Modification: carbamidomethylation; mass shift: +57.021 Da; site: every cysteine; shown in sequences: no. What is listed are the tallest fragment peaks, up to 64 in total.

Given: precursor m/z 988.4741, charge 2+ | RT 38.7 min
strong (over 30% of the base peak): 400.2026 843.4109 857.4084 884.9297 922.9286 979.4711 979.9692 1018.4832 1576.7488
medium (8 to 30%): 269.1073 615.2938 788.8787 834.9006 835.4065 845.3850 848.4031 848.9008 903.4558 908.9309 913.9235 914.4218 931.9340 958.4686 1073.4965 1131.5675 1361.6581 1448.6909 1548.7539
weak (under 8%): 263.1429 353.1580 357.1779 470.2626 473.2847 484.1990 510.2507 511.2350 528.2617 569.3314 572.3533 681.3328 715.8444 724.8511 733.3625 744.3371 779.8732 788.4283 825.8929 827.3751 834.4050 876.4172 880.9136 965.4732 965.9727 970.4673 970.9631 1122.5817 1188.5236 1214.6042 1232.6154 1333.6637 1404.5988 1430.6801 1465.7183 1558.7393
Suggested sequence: SKTRVSEDN(deam)ITESQHML
Estimated confidence: 99%
Mods: deamidation on N9
Elemental formula: C80H134N24O32S
Calculated monoisotopic mass: 1974.9317 Da
Precursor error: +1.0 ppm
Matched intensity: 80%
Backbone bonds with an ion: 13 of 16
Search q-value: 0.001
Order not fixed by the main ion series: S1-K2, T3-R4, S6-E7
Ions assigned: 263.1429 is y2, 269.1073 is HM internal, 353.1580 is SQH internal, 400.2026 is y3, 473.2847 is b4, 484.1990 is SQHM internal, 510.2507 is y4-18, 511.2350 is y4-17, 528.2617 is y4, 572.3533 is b5, 615.2938 is y5, 681.3328 is b12(2+), 715.8444 is b13-18(2+), 724.8511 is b13(2+), 744.3371 is y6, 779.8732 is b14-18(2+), 788.4283 is b7, 788.8787 is b14(2+), 827.3751 is y7-18, 845.3850 is y7, 848.4031 is b15-18(2+), 848.9008 is b15-17(2+), 857.4084 is b15(2+), 880.9136 is y15(2+), 903.4558 is b8, 913.9235 is b16-18(2+), 914.4218 is b16-17(2+), 922.9286 is b16(2+), 958.4686 is y8, 979.4711 is prec-18(2+), 979.9692 is prec-17(2+), 1018.4832 is b9, 1073.4965 is y9, 1131.5675 is b10, 1188.5236 is y10, 1214.6042 is b11-18, 1232.6154 is b11, 1333.6637 is a12, 1361.6581 is b12, 1404.5988 is y12, 1430.6801 is b13-18, 1448.6909 is b13, 1548.7539 is a14, 1558.7393 is b14-18, 1576.7488 is b14

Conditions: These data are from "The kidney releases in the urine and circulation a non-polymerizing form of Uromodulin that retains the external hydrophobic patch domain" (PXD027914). Sample origin: Homo sapiens. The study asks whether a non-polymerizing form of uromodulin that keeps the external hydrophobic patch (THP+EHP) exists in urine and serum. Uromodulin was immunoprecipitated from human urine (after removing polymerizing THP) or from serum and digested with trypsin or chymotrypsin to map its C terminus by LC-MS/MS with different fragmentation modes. Sample details: method: Orbitrap Fusion Lumos, chymotrypsin digest, EThcD. Digestion protease: chymotrypsin. Tandem mass spectra were obtained by HCD.